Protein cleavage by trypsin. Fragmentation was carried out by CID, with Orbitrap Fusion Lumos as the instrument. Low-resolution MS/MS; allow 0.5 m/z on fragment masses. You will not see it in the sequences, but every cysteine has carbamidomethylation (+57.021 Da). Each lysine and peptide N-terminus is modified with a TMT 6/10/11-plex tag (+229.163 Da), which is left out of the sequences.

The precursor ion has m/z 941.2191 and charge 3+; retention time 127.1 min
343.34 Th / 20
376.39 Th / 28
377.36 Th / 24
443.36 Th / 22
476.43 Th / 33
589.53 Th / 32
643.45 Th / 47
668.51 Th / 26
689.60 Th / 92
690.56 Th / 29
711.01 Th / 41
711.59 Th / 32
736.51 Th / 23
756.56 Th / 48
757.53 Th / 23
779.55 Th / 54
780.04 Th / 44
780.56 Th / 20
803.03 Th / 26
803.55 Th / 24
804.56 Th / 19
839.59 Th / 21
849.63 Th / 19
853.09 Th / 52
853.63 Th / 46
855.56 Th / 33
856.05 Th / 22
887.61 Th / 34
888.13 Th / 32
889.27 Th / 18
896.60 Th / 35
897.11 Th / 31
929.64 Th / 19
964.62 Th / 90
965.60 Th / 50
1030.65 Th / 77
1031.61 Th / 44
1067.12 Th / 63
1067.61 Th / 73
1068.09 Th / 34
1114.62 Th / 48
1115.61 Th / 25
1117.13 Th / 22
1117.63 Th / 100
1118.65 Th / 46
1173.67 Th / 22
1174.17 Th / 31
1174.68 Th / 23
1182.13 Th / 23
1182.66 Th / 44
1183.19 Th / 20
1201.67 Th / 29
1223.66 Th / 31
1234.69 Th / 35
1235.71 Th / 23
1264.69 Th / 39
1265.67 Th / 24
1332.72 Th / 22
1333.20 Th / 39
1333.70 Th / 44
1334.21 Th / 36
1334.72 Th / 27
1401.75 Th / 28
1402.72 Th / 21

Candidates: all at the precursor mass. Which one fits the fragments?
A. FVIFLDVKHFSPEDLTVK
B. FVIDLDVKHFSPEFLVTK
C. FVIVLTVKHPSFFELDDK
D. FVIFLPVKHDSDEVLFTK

Best fit: A
Matching the b and y ions to the spectrum gives 23 for A, 11 for B, 8 for C and 12 for D.

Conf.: firm, 99%
Explained peaks:
376.39 → y1
476.43 → b2
589.53 → b3
689.60 → y4
690.56 → y4 M+1
711.01 → b8(2+)
736.51 → b4
779.55 → b9(2+)
804.56 → y5
849.63 → b5
853.09 → b10(2+)
896.60 → b11(2+)
929.64 → y12(2+)
964.62 → b6
965.60 → b6 M+1
1030.65 → y7
1031.61 → y7 M+1
1067.12 → b14(2+)
1117.13 → y15(2+)
1117.63 → y8
1118.65 → y8 M+1
1173.67 → y16(2+)
1223.66 → b17(2+) or y17(2+)
1264.69 → y9
1265.67 → y9 M+1
1401.75 → y10
1402.72 → y10 M+1